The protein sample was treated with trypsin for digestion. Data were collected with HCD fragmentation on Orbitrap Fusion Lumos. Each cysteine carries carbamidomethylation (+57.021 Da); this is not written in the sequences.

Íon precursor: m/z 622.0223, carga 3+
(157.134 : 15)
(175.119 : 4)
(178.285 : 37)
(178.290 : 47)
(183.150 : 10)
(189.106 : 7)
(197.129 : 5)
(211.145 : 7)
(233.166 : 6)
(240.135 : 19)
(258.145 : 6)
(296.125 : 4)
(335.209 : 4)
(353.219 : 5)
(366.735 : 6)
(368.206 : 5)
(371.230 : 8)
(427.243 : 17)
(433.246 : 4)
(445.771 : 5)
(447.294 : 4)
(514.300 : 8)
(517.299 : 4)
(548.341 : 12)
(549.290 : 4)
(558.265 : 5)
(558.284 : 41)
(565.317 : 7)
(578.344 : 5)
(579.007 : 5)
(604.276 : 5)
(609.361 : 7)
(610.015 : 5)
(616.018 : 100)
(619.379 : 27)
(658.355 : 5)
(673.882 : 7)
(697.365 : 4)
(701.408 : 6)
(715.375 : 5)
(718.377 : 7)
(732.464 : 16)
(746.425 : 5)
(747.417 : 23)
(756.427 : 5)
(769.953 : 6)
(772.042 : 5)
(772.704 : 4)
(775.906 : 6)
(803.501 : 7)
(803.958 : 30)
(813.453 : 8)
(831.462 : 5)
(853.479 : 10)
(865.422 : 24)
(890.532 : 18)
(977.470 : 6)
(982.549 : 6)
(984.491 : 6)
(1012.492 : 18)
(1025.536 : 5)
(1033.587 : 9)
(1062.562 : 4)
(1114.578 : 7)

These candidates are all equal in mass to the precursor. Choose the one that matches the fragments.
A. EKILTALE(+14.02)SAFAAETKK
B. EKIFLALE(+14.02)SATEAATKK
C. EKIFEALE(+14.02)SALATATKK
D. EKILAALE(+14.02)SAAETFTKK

Selected: C, EKIFEALE(+14.02)SALATATKK.

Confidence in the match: fairly confident, 90%
Ions assigned:
447.294	y4
548.341	y5 +T
619.379	y6 +A
732.464	y7 +L
366.735	y7^2
803.501	y8 +A
890.532	y9 +S
445.771	y9^2
1033.587	y10 +E(+14.02)
517.299	y10^2
609.361	y12^2 +AL
673.882	y13^2 +E
747.417	y14^2 +F
803.958	y15^2 +I
579.007	y16^3 +K
258.145	b2 +EK
371.230	b3 +I
718.377	b6 +FEA
831.462	b7 +L
240.135	b2-H2O
353.219	b3-H2O
813.453	b7-H2O
1114.578	b10-H2O
558.284	b10-NH3^2
616.018	prec-H2O^3